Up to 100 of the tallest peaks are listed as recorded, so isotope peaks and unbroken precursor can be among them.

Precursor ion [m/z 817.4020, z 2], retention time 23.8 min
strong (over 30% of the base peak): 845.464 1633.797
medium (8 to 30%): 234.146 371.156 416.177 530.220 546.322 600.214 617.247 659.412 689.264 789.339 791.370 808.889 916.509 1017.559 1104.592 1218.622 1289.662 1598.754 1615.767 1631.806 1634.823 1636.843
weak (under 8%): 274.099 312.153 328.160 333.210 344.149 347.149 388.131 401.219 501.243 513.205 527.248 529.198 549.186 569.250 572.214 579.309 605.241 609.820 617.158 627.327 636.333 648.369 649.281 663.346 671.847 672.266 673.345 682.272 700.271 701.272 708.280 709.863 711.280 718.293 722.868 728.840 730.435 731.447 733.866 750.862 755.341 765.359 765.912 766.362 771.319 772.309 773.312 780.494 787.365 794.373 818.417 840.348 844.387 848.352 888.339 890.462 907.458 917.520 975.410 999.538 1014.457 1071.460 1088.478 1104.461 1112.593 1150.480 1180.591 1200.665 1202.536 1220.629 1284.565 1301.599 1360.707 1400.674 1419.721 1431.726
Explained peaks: 234.146: y(2); 333.210: y(3); 546.322: y(5); 659.412: y(6); 730.435: y(7); 845.464: y(8); 916.509: y(9); 1017.559: y(10); 1104.592: y(11); 1218.622: y(12); 609.820: y(12)^2+; 1289.662: y(13); 1360.707: y(14); 1431.726: y(15); 274.099: b(3); 416.177: b(5); 530.220: b(6); 617.247: b(7); 718.293: b(8); 789.339: b(9); 975.410: b(11); 1088.478: b(12); 1202.536: b(13); 1301.599: b(14); 1400.674: b(15); 999.538: y(10)-H2O; 636.333: y(13)-H2O^2+; 671.847: y(14)-H2O^2+; 600.214: b(7)-NH3; 701.272: b(8)-NH3; 771.319: b(9)-H2O; 772.309: b(9)-NH3; 1071.460: b(12)-NH3; 1284.565: b(14)-NH3; 808.889: precursor-NH3^2+; 1633.797: precursor; 328.160: int AAAN; 773.312: b(9)-NH3 13C; 917.520: y(9) 13C
Leading candidate: SDAAANSTADALNVVSK
Confidence in the match: almost certain, 99%
Competing matches: none in contention
Mods: none; Formula: C66H112N20O28; Calculated monoisotopic mass: 1632.7955 Da; Backbone bonds with an ion: 14 of 16; Source protein: Nucleolar protein 16 (PDIGIT_LOCUS5888, A0A9W4XLF7); Location: 80-96; Residues the ladder does not order: S1-D2, S16-K17

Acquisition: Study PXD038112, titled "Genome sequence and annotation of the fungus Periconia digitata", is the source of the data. In terms of species, the sample is from Periconia digitata. Proteins were subjected to digestion with trypsin. Spectra from timsTOF Pro.